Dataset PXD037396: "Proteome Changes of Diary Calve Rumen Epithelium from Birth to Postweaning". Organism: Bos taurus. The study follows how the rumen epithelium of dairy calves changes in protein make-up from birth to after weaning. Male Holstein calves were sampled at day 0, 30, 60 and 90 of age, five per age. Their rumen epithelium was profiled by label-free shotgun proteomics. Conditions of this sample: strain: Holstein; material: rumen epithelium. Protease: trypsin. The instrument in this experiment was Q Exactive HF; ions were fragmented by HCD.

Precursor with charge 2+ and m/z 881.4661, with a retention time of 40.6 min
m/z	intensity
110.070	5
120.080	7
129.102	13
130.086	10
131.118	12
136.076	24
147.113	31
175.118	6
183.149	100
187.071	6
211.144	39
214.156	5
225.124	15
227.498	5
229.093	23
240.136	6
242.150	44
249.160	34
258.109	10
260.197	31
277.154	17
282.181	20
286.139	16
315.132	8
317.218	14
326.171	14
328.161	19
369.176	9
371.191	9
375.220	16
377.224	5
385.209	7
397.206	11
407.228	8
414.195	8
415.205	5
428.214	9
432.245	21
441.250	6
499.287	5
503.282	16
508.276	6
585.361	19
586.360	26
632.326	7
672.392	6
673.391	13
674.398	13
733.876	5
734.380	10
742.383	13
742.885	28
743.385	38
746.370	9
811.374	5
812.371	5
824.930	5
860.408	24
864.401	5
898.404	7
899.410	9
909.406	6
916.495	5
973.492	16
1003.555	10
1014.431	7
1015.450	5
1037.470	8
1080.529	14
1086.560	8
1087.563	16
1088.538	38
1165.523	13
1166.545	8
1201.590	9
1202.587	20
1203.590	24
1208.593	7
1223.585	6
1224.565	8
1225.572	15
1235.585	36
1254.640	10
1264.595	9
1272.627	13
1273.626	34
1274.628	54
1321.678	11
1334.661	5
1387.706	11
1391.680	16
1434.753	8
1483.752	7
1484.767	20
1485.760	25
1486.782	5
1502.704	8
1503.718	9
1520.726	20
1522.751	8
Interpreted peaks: 147.113 y1 +K; 407.228 y3 +PY; 508.276 y4 +T; 1080.529 y9; 1208.593 y10 +Q; 1321.678 y11 +L; 1434.753 y12 +I; 229.093 b2 +NN; 328.161 b3 +V; 441.250 b4 +I; 1254.640 b11; 129.102 y1-18; 130.086 y1-17; 1003.555 b9-17; 136.076 immonium Y
Sequence: NNVILQPLQPDTPYK plus a sodium ion in place of a proton (+21.982 Da), site not determined 40%